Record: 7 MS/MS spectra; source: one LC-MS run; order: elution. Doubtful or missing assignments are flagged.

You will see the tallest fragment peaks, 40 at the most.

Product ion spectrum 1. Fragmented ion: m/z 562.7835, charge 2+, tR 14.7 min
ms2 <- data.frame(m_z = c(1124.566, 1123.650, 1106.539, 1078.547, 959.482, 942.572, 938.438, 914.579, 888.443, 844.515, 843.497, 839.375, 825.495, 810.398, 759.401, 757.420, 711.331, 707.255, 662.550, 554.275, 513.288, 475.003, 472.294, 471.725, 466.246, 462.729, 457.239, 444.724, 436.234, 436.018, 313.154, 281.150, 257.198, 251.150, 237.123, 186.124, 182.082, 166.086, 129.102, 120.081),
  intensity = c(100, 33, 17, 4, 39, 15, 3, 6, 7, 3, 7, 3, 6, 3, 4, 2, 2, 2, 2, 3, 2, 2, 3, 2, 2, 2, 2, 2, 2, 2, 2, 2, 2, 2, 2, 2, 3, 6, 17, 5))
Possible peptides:
1. KKKGSDDEAF: 85%
Matched intensity: 53%
Backbone bonds with an ion: 4 of 9
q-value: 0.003
From protein: General transcription factor IIF subunit 1 (GTF2F1, P35269)
Labelled peaks: [(166.086, "y1"), (237.123, "y2"), (257.198, "b2"), (759.401, "b7"), (888.443, "b8"), (444.724, "b8²⁺"), (959.482, "b9"), (471.725, "b9-NH3²⁺"), (554.275, "p-NH3²⁺"), (1124.566, "p"), (120.081, "imm. F")]

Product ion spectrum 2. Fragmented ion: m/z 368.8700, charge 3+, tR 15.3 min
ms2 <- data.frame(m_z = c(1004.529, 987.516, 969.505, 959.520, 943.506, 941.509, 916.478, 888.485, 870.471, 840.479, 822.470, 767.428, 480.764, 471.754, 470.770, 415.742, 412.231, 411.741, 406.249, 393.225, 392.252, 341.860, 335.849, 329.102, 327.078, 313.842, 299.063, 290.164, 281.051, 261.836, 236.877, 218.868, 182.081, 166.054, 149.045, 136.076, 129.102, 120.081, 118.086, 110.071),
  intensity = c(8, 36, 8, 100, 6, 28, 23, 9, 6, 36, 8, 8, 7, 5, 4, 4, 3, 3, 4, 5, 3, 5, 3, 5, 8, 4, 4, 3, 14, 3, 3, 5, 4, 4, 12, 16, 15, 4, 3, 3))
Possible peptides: no reliable match

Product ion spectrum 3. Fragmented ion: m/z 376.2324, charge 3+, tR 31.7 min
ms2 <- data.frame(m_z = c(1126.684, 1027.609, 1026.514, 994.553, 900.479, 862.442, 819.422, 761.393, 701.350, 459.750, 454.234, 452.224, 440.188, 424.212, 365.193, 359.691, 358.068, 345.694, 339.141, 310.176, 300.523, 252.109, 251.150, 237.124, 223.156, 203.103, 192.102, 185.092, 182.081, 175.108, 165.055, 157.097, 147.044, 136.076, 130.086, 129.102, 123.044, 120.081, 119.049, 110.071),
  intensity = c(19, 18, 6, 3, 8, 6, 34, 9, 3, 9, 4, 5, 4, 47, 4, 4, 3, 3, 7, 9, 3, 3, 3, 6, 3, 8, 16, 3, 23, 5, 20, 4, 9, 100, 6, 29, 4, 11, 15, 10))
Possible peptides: unassigned

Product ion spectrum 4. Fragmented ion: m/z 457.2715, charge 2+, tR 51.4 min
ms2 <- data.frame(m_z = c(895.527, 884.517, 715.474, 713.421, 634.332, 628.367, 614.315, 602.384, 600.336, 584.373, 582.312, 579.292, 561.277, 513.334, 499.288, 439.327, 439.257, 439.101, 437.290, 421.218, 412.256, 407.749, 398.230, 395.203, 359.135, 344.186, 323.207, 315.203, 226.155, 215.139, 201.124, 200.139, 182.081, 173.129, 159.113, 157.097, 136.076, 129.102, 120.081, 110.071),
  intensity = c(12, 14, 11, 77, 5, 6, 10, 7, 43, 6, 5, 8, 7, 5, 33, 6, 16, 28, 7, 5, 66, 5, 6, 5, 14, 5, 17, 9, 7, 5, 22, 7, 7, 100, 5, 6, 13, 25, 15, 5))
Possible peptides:
1. SLLTSPPKA: 98%
Matched intensity: 59%
Backbone bonds with an ion: 5 of 8
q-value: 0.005
From protein: E3 ubiquitin-protein ligase TRIP12 (TRIP12, Q14669)
Labelled peaks: [(315.203, "y3"), (412.256, "y4"), (499.288, "y5"), (600.336, "y6"), (713.421, "y7"), (201.124, "b2"), (200.139, "y2-H2O"), (173.129, "a2"), (215.139, "LT internal"), (226.155, "PK internal"), (323.207, "PPK internal")]

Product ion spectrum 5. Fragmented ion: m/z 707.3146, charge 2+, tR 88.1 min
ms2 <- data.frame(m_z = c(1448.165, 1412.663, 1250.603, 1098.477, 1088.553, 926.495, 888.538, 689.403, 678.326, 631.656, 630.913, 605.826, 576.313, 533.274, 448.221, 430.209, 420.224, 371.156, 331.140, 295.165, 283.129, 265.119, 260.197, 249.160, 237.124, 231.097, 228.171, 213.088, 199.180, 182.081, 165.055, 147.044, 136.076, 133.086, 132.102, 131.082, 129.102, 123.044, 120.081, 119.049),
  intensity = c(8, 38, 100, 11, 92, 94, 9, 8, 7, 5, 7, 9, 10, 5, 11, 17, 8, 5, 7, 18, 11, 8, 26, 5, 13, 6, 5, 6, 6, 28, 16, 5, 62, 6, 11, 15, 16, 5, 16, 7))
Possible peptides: none found

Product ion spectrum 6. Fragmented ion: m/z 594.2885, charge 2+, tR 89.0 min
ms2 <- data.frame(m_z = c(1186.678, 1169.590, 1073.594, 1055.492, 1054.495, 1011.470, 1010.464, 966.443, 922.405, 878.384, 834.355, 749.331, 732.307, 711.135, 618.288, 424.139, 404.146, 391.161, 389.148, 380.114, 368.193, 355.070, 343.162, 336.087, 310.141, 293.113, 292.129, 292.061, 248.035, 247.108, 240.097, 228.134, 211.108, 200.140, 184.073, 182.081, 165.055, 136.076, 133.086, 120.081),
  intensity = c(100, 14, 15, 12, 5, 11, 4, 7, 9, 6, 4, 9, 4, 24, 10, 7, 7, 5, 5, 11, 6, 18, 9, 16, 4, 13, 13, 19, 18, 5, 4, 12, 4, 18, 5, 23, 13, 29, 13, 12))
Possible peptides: none found

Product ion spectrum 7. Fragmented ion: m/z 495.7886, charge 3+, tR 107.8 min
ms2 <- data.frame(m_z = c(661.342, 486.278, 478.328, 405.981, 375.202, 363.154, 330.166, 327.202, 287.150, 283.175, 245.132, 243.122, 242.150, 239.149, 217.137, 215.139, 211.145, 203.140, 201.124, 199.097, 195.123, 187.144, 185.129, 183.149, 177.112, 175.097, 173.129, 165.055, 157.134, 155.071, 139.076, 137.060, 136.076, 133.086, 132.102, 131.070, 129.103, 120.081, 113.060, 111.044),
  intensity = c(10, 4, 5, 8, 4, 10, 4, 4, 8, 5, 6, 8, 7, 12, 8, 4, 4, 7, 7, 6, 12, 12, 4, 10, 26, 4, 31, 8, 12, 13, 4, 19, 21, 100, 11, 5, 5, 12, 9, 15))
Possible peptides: unknown

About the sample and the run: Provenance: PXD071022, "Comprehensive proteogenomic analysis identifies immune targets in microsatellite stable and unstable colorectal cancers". Sample: Homo sapiens. Sample details: material: primary tumor tissue (colon); clinical group: colorectal adenocarcinoma; extract: HLA class I peptides (W6/32 immunoprecipitation). The peptides were not produced by a protease digestion step. These spectra were measured on Orbitrap Ascend.